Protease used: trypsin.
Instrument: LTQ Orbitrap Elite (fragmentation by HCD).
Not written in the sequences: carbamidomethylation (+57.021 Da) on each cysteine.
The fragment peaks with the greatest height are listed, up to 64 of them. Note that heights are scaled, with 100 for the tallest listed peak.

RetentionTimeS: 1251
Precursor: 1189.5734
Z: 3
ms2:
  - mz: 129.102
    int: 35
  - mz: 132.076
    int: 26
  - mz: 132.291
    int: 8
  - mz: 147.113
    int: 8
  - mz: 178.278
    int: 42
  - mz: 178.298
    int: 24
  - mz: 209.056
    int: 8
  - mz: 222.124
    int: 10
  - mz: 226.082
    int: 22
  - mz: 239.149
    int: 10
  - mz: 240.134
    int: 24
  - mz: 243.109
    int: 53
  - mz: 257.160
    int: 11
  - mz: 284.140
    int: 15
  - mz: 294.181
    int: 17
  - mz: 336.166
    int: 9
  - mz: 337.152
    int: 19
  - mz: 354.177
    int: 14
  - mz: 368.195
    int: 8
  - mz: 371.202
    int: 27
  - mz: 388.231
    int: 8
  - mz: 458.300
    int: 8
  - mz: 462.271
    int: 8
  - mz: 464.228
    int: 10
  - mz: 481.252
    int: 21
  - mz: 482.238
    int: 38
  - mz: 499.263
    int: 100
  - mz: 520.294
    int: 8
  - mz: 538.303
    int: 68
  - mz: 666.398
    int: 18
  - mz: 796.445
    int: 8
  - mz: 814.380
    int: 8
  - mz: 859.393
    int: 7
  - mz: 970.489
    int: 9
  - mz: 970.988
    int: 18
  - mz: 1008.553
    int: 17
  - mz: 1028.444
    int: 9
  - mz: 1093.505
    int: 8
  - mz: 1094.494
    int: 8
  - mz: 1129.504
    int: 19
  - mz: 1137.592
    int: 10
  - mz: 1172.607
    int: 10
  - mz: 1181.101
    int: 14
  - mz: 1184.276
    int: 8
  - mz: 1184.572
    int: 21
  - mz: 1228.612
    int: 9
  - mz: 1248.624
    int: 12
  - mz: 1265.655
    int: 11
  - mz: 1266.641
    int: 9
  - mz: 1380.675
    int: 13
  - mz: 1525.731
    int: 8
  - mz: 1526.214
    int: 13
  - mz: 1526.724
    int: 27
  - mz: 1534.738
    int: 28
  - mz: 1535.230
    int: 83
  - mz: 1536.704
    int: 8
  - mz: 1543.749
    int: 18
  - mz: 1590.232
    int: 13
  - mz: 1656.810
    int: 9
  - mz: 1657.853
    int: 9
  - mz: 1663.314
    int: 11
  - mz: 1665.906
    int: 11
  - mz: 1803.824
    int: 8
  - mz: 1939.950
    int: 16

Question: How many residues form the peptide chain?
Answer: A total of 30 residues.

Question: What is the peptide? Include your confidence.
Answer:
#1 NQKQPEEEAENTKTPWLYDQEGGVEKPFFK: very strong, 99%

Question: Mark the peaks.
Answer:
y1-H2O 129.102
y1 147.113
b2-NH3 226.082
b2 243.109
internal QK 257.160
internal PW 284.140
y2 294.181
b3-NH3 354.177
b3 371.202
b4-H2O 481.252
b4-NH3 482.238
b4 499.263
y4-H2O 520.294
y4 538.303
y5 666.398
b14++ 814.380
y16++ 970.489
y16++ iso1 970.988
y9 1008.553
y10 1137.592
y11-NH3 1248.624
y11 1265.655
y12 1380.675
y13-H2O 1525.731
y26-NH3++ 1526.214
b13 1526.724
y26++ 1534.738
y26++ iso1 1535.230
y13 1543.749
y27-NH3++ 1590.232
y14 1656.810
y16 1939.950

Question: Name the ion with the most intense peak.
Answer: The peak at m/z 499.263 belongs to b4, i.e. the first 4 residues (NQKQ), charge 1+.